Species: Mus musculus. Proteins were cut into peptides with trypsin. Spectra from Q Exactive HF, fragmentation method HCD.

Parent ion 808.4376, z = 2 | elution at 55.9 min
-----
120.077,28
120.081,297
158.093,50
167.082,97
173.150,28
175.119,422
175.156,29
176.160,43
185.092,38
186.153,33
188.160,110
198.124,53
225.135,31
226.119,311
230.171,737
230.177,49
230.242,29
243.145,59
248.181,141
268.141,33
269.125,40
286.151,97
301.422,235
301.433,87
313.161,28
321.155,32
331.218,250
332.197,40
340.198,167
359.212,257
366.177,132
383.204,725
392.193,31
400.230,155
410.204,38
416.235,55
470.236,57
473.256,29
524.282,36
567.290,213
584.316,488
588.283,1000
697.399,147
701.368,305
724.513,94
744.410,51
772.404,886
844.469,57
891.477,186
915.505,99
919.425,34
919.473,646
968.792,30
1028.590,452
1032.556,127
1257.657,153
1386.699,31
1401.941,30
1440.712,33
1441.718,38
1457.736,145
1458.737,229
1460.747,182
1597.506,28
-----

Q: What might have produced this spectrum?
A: {"(tmt)-EGGDIAFIPSPQR": 0.99}

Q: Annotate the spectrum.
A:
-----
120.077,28 n/a
120.081,297 imm(F)
158.093,50 y1-NH3
167.082,97 int(PS-H2O)
173.150,28 n/a
175.119,422 y1
175.156,29 n/a
176.160,43 n/a
185.092,38 int(PS)
186.153,33 n/a
188.160,110 n/a
198.124,53 int(PQ-CO)
225.135,31 n/a
226.119,311 int(PQ)
230.171,737 tag ion
230.177,49 n/a
230.242,29 n/a
243.145,59 n/a
248.181,141 n/a
268.141,33 n/a
269.125,40 n/a
286.151,97 y2-NH3
301.422,235 n/a
301.433,87 n/a
313.161,28 n/a
321.155,32 n/a
331.218,250 a1
332.197,40 int(IAF)
340.198,167 y6-H2O++
359.212,257 b1
366.177,132 n/a
383.204,725 y3-NH3
392.193,31 n/a
400.230,155 y3
410.204,38 int(PSPQ)
416.235,55 b2
470.236,57 y4-NH3
473.256,29 b3
524.282,36 n/a
567.290,213 y5-NH3
584.316,488 y5
588.283,1000 b4
697.399,147 y6
701.368,305 b5
724.513,94 n/a
744.410,51 a6
772.404,886 b6
844.469,57 y7
891.477,186 a7
915.505,99 y8
919.425,34 n/a
919.473,646 b7
968.792,30 n/a
1028.590,452 y9
1032.556,127 b8
1257.657,153 y12
1386.699,31 n/a
1401.941,30 n/a
1440.712,33 n/a
1441.718,38 n/a
1457.736,145 n/a
1458.737,229 n/a
1460.747,182 n/a
1597.506,28 n/a
-----

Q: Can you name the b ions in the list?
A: b1, b2, b3, b4, b5, b6, b7 and b8.

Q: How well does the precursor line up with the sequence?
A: The computed m/z is 808.4357; the error is therefore +2.3 ppm.